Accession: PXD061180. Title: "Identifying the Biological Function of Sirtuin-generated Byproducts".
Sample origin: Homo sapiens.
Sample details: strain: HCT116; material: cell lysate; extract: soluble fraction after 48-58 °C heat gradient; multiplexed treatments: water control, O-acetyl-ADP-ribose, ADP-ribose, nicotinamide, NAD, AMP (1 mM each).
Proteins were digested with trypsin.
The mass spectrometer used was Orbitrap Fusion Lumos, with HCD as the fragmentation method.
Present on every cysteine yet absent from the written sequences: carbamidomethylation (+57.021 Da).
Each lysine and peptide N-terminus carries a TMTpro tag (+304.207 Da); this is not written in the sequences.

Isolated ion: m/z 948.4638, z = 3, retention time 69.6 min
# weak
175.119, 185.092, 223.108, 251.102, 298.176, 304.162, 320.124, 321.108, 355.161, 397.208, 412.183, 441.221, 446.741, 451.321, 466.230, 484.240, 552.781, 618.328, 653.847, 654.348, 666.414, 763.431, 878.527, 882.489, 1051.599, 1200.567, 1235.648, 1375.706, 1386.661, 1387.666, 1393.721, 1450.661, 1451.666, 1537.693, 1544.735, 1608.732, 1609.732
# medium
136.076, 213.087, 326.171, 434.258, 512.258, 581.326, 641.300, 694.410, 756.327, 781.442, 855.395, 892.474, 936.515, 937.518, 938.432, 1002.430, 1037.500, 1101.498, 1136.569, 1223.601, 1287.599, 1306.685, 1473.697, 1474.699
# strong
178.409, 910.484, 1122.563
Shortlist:
  EFLSEPDLASYSVVM[+15.9949]VDEAHER | 0.99
Matched intensity: 79%; Backbone bonds with an ion: 20 of 21; From protein: Pre-mRNA-splicing factor ATP-dependent RNA helicase DHX16 (DHX16, O60231); Taxon: Homo sapiens; Precursor neutral mass: 2842.370 Da; Order not fixed by the main ion series: P6-D7
What each peak is:
* 136.076 = Y immonium
* 175.119 = y1
* 185.092 = PD-CO internal
* 213.087 = PD internal
* 223.108 = SY-CO internal
* 251.102 = SY internal
* 304.162 = y2
* 326.171 = PDL internal
* 397.208 = PDLA internal
* 434.258 = b1
* 441.221 = y3
* 484.240 = PDLAS internal
* 512.258 = y4
* 581.326 = b2
* 641.300 = y5
* 666.414 = a3
* 694.410 = b3
* 756.327 = y6
* 763.431 = b4-H2O
* 781.442 = b4
* 855.395 = y7
* 882.489 = a5
* 892.474 = b5-H2O
* 910.484 = b5
* 938.432 = y8-CH4SO
* 1002.430 = y8
* 1037.500 = y9-CH4SO
* 1101.498 = y9
* 1122.563 = b7
* 1136.569 = y10-CH4SO
* 1200.567 = y10
* 1223.601 = y11-CH4SO
* 1235.648 = b8
* 1287.599 = y11
* 1306.685 = b9
* 1375.706 = b10-H2O
* 1386.661 = y12-CH4SO
* 1387.666 = y12-CH4SO+i
* 1393.721 = b10
* 1450.661 = y12
* 1451.666 = y12+i
* 1473.697 = y13-CH4SO
* 1474.699 = y13-CH4SO+i
* 1537.693 = y13
* 1544.735 = y14-CH4SO
* 1608.732 = y14
* 1609.732 = y14+i